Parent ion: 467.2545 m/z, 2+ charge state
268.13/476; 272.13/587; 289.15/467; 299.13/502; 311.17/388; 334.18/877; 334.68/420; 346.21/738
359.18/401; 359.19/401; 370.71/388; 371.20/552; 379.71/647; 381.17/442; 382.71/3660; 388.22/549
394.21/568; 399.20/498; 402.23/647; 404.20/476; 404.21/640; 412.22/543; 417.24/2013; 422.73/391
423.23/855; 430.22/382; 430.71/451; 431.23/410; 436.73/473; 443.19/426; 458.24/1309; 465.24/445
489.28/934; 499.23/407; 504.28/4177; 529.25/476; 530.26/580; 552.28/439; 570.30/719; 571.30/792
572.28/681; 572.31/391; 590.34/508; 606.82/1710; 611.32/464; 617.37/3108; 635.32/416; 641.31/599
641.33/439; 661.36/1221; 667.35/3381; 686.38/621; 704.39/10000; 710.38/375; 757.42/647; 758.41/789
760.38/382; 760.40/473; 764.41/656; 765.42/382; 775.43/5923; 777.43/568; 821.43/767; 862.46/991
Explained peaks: {"299.13": "b4-H2O", "346.21": "y3", "359.19": "int. SASL", "379.71": "y8-NH3++", "388.22": "y8++", "412.22": "b5-H2O", "417.24": "y4", "422.73": "y9-H2O++", "430.22": "b5", "504.28": "y5", "570.30": "b7-H2O", "617.37": "y6", "641.33": "b8-H2O", "686.38": "y7-H2O", "704.39": "y7", "757.42": "y8-H2O", "758.41": "y8-NH3", "775.43": "y8", "862.46": "y9"}
Suggested sequence: ASASLSAAQK (confidence 99%)
Error: +1.9 ppm
Intensity explained: 51%
Backbone bonds with an ion: 7 of 9

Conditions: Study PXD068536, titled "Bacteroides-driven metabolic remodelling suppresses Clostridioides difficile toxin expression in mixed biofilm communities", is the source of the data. Biological source: Phocaeicola dorei CL02T00C15. Conditions of this sample: strain: CL02T00C15; medium: SAB+ broth. The digestion used trypsin. Instrument: timsTOF Pro.